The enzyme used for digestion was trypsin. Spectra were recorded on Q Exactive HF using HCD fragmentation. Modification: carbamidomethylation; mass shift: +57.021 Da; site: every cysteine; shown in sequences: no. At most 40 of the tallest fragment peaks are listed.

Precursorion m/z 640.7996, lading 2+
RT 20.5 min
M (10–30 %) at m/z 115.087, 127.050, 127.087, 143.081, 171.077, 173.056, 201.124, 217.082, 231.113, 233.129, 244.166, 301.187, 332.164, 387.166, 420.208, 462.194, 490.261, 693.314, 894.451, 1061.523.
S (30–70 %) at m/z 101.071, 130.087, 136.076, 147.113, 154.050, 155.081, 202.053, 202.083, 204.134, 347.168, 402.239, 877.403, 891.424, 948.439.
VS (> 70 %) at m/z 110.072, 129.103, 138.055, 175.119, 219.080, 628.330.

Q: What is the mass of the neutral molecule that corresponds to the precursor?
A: Neutral mass: 1279.585 Da; formula: (m/z − 1.00728) × 2.

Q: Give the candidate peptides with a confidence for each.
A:
1. [-17.0265]-QFQEHPETGPK (99%)

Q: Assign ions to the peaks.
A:
Q immonium: 101.071
H immonium: 110.072
y1-18: 129.103
y1-17: 130.087
y1: 147.113
a2: 231.113
y2: 244.166
y3: 301.187
b3: 387.166
y4: 402.239
y6: 628.330
y8-17: 877.403

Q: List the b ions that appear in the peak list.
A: b3.

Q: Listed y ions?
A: y1, y2, y3, y4 and y6.